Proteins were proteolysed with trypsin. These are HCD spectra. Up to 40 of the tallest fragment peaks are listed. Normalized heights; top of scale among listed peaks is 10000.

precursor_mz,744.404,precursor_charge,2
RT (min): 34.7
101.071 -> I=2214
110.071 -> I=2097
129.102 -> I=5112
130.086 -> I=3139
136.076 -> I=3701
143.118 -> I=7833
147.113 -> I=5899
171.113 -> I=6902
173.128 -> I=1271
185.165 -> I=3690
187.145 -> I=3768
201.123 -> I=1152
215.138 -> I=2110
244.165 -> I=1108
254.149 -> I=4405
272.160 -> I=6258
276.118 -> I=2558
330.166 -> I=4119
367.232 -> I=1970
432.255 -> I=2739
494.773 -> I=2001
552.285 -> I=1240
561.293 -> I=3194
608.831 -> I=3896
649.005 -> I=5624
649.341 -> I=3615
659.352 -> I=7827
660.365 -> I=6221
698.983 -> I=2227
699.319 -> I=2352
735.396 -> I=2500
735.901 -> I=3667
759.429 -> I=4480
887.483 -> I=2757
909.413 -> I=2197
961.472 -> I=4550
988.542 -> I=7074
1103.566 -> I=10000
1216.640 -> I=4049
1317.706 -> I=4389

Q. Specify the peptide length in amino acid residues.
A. Residue count: 13.

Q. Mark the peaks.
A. 1103.566: y9, 143.118: a2, 659.352: y11^2+, 988.542: y8, 171.113: b2, 272.160: b3, 660.365: y5, 147.113: y1, 129.102: y1-H2O, 759.429: y6, 254.149: b3-H2O, 1317.706: y11, 330.166: internal-TLD, 1216.640: y10, 608.831: y10^2+, 187.145: internal-TL-CO, 735.901: precursor-NH3^2+, 561.293: y4, 130.086: y1-NH3, 887.483: y7, 432.255: y3, 735.396: precursor-H2O^2+, 101.071: imm Q, 215.138: internal-TL, 494.773: y8^2+, 367.232: b4-H2O, 173.128: internal-VT-CO, 552.285: y9^2+, 201.123: internal-VT, 244.165: a3

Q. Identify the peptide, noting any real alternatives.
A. AVTLDTQVVEREK (secure)

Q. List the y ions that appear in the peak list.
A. y1, y3, y4, y5, y6, y7, y8, y9, y10 and y11.

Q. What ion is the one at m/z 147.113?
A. Peak at m/z 147.113, assigned y1: the last residue (K), charge 1+.